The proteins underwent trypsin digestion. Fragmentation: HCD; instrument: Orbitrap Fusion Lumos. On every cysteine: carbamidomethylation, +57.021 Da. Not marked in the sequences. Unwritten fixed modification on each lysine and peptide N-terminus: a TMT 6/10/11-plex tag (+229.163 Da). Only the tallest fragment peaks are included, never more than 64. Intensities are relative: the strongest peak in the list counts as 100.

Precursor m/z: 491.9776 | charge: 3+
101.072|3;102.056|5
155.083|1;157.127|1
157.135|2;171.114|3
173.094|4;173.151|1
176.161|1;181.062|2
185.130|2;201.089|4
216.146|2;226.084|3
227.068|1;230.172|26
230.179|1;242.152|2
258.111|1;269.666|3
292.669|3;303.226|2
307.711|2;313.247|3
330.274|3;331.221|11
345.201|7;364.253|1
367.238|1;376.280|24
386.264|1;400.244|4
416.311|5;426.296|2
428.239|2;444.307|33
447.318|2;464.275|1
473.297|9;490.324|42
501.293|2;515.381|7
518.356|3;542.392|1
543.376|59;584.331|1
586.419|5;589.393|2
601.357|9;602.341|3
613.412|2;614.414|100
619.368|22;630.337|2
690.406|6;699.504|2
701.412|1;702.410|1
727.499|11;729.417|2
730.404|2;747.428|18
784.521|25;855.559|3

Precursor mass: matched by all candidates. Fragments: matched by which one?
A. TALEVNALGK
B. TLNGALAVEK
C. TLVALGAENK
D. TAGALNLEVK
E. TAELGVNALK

Answer: C

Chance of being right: 99%
Annotation: 614.414: b4; 543.376: b3; 490.324: y2; 444.307: b2; 230.172: tag ion; 784.521: b6; 376.280: y1; 619.368: y3; 747.428: y5; 727.499: b5; 331.221: b1; 601.357: y3-18; 473.297: y2-17; 515.381: a3; 690.406: y4; 586.419: a4; 102.056: Imm-E; 416.311: a2; 173.094: int. AE-28; 201.089: int. AE; 171.114: int. VA; 855.559: b7; 602.341: y3-17; 242.152: int. ALG; 699.504: a5; 730.404: y5-17; 729.417: y5-18; 303.226: a1; 157.135: int. AL-28; 426.296: b2-18; 185.130: int. AL; 258.111: int. GAE